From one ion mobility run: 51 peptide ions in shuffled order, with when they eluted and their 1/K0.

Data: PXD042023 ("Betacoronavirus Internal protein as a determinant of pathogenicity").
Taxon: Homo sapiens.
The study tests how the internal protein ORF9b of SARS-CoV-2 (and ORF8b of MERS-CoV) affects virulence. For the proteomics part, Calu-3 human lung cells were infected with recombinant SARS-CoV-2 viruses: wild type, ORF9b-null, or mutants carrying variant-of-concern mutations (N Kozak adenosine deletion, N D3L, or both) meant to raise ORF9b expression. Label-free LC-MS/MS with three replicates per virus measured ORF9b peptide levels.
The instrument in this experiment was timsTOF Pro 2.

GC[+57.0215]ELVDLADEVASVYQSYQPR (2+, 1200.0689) RT 54.5 min; 1/K0 = 1.274
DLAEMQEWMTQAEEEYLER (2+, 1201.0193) RT 55.2 min; 1/K0 = 1.259
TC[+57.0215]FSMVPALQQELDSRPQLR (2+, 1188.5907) RT 43.8 min; 1/K0 = 1.426
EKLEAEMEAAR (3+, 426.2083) RT 18.7 min; 1/K0 = 0.753
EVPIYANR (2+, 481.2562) RT 20.2 min; 1/K0 = 0.825
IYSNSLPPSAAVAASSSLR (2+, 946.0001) RT 36.8 min; 1/K0 = 1.185
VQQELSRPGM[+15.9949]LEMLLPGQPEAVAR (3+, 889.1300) RT 42.5 min; 1/K0 = 1.054
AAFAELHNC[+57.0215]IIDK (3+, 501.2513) RT 31.1 min; 1/K0 = 0.809
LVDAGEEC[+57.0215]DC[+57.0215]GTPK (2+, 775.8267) RT 17.8 min; 1/K0 = 0.995
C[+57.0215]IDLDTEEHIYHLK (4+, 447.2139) RT 33.1 min; 1/K0 = 0.769
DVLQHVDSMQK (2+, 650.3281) RT 22.7 min; 1/K0 = 0.939
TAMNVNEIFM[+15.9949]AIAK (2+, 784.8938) RT 48.4 min; 1/K0 = 1.063
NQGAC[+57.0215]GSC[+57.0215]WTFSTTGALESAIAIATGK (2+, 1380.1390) RT 54.6 min; 1/K0 = 1.396
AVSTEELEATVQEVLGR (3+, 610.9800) RT 51.6 min; 1/K0 = 0.890
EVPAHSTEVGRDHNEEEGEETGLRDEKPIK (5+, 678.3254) RT 17.7 min; 1/K0 = 0.904
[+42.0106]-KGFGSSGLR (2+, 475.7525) RT 28.7 min; 1/K0 = 0.814
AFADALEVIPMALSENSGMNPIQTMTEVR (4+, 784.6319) RT 57.2 min; 1/K0 = 1.019
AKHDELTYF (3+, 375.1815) RT 24.9 min; 1/K0 = 0.682
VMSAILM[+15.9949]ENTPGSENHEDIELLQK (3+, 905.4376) RT 39.5 min; 1/K0 = 1.006
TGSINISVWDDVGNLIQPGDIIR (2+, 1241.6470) RT 54.4 min; 1/K0 = 1.318
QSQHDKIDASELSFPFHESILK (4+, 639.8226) RT 39.9 min; 1/K0 = 0.945
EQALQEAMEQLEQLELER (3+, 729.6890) RT 53.1 min; 1/K0 = 0.966
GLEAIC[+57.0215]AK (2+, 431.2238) RT 19.1 min; 1/K0 = 0.768
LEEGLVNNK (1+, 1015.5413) RT 35.1 min; 1/K0 = 1.290
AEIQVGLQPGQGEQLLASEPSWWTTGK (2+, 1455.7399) RT 49.9 min; 1/K0 = 1.436
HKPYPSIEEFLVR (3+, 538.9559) RT 36.6 min; 1/K0 = 0.836
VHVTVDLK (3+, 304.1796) RT 19.3 min; 1/K0 = 0.717
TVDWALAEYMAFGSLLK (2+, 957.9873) RT 57.2 min; 1/K0 = 1.183
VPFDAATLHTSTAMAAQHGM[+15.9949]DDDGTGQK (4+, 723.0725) RT 29.7 min; 1/K0 = 0.966
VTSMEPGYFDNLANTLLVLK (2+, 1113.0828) RT 54.5 min; 1/K0 = 1.283
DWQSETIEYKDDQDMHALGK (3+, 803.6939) RT 33.5 min; 1/K0 = 1.013
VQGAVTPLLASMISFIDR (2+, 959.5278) RT 57.6 min; 1/K0 = 1.165
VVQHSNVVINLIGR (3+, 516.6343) RT 33.4 min; 1/K0 = 0.782
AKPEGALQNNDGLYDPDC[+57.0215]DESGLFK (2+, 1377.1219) RT 38.1 min; 1/K0 = 1.375
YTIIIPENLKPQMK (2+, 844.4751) RT 38.9 min; 1/K0 = 1.147
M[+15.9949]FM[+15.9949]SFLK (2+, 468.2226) RT 38.7 min; 1/K0 = 0.812
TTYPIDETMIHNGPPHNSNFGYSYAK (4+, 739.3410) RT 35.6 min; 1/K0 = 0.932
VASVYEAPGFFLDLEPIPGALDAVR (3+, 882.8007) RT 56.4 min; 1/K0 = 1.119
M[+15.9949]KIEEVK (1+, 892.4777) RT 38.4 min; 1/K0 = 1.178
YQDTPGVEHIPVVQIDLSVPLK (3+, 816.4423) RT 47.8 min; 1/K0 = 0.975
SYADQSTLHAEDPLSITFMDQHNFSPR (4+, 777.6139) RT 43.3 min; 1/K0 = 1.047
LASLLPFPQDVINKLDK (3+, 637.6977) RT 49.2 min; 1/K0 = 0.851
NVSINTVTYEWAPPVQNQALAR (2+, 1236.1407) RT 44.3 min; 1/K0 = 1.312
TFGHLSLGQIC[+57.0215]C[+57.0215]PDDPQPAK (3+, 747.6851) RT 36.0 min; 1/K0 = 0.927
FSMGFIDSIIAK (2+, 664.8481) RT 50.4 min; 1/K0 = 0.980
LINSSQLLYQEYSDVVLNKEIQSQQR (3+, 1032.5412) RT 53.8 min; 1/K0 = 1.091
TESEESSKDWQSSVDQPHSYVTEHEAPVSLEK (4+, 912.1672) RT 31.2 min; 1/K0 = 1.096
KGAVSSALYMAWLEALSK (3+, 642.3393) RT 50.3 min; 1/K0 = 0.930
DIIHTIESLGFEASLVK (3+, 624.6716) RT 54.8 min; 1/K0 = 0.907
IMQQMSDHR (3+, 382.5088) RT 10.6 min; 1/K0 = 0.699
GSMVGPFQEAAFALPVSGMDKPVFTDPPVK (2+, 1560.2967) RT 51.2 min; 1/K0 = 1.512